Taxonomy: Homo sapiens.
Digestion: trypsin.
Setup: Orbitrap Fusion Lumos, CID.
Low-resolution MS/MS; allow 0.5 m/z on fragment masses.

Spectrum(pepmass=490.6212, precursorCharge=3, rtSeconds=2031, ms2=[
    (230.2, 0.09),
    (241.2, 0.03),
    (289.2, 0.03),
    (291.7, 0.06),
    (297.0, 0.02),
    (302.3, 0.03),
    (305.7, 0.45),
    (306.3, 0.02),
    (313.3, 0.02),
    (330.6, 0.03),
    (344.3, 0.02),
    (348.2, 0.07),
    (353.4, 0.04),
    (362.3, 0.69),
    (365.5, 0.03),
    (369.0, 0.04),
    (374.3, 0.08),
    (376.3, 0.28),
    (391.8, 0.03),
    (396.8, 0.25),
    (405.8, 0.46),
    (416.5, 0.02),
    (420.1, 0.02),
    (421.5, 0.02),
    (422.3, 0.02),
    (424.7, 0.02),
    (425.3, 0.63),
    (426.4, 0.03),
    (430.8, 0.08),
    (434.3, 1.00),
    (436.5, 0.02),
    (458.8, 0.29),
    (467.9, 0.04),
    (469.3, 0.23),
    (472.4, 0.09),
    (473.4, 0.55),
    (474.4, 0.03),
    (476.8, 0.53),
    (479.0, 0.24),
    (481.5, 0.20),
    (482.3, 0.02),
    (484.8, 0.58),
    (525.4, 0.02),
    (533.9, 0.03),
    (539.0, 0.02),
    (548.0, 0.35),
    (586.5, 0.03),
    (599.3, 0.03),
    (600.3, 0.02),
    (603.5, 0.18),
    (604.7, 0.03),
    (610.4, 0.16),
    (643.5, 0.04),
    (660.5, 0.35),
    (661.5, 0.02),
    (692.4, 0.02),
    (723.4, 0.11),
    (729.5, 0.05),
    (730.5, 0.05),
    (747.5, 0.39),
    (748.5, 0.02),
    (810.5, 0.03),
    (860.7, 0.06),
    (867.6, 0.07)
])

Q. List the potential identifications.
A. [TMT6plex]-NHELSGLNK[TMT6plex]
Reliability: confident

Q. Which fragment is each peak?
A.
y1	376.3
y3	603.5
y3^2	302.3
y4	660.5
y5	747.5
y5^2	374.3
y6	860.7
y6^2	430.8
b1	344.3
b2^2	241.2
b3	610.4
b3^2	305.7
b4	723.4
b4^2	362.3
b5	810.5
b5^2	405.8
b6	867.6
b6^2	434.3
b8^2	548.0
y2-H2O	472.4
y2-NH3	473.4
y3-NH3	586.5
y4-NH3	643.5
y5-H2O	729.5
y5-NH3	730.5
b5-H2O^2	396.8
b6-H2O^2	425.3
prec-H2O^3	484.8
y2-NH3 13C	474.4
y4 13C	661.5
y5 13C	748.5

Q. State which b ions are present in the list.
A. b1, b2, b3, b4, b5, b6 and b8.

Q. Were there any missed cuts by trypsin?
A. None present.

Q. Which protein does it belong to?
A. Zinc finger CCCH-type antiviral protein 1 (ZC3HAV1, Q7Z2W4), residues 123 to 131.

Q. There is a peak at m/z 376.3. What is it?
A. m/z 376.3 is y1: the last residue (K), charge 1+.